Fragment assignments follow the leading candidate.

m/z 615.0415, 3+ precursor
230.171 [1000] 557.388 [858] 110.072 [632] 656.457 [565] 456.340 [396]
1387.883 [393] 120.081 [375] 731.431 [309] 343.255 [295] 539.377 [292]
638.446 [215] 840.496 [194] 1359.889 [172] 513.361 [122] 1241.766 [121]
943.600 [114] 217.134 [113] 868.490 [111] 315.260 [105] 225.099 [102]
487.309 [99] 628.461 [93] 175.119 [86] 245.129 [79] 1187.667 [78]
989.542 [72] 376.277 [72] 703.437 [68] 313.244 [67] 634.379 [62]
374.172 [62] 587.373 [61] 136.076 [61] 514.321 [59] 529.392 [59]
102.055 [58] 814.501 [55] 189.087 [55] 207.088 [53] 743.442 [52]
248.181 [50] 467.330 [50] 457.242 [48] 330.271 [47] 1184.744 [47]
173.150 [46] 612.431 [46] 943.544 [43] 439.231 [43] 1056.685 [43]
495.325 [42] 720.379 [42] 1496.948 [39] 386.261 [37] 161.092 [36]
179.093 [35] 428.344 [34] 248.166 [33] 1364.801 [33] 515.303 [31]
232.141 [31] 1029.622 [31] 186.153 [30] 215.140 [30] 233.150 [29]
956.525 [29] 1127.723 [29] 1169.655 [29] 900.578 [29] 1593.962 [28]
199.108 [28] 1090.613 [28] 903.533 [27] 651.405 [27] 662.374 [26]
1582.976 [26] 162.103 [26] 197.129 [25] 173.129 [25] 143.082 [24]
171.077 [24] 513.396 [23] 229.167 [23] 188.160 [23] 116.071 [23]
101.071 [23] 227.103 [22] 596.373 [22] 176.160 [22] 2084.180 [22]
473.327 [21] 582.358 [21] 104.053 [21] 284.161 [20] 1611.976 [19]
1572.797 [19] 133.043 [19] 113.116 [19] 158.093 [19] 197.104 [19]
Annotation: y2 +TL = 233.150, y4 +HS = 457.242, y5 +K(+229.16) = 814.501, y6 +E = 943.544, y7 +F = 1090.613, y8 +P = 1187.667, b1 +(+229.16)-L = 343.255, b2 +L = 456.340, b3 +T = 557.388, b4 +V = 656.457, b6 +PF = 900.578, b7 +E = 1029.622, y2-H2O = 215.140, y4-H2O = 439.231, y8-H2O = 1169.655, b3-H2O = 539.377, b4-H2O = 638.446, a1 = 315.260, a2 = 428.344, a3 = 529.392, a4 = 628.461, int(ST-CO) = 161.092, int(ST-H2O) = 171.077, int(ST) = 189.087, int(HS-CO) = 197.104, int(VP) = 197.129, int(HS-H2O) = 207.088, int(PF-CO) = 217.134, int(HS) = 225.099, int(PF) = 245.129, int(PFE) = 374.172, int(K(+229.16)H-CO) = 467.330, int(EK(+229.16)) = 487.309, int(K(+229.16)H) = 495.325, int(K(+229.16)HS) = 582.358, int(FEK(+229.16)) = 634.379, int(PFEK(+229.16)) = 731.431, int(PFEK(+229.16)H) = 868.490, E immonium = 102.055, H immonium = 110.072, F immonium = 120.081, tag ion = 230.171
Possible identities:
#1 (+229.16)-LLTVPFEK(+229.16)HSTL, 0.99
Chemical formula: C81[13C]8H145N17[15N]2O22
Precursor mass error: +0.3 ppm
Bonds covered: 9 of 11
Protein's organism: Homo sapiens
Residues whose order the peaks leave open: H9-S10, T11-L12

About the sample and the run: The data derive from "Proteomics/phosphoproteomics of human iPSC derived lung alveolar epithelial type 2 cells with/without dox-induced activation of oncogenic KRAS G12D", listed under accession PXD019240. The biological source of the sample is Homo sapiens. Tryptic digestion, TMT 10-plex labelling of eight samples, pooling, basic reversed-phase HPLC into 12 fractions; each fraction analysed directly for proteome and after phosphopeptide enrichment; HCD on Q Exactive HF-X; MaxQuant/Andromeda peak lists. Experimental condition: strain: iPSC line with NKX2-1 GFP and SFTPC tdTomato reporters; material: iPSC-derived alveolar epithelial type 2 cells; genotype: doxycycline-inducible KRAS G12D in AAVS1; extract: whole proteome; tmt mix: doxycycline vs vehicle. Peptides were generated by digestion with trypsin. Acquired on Q Exactive HF-X. Note that fragments of known charge are reported as if singly charged.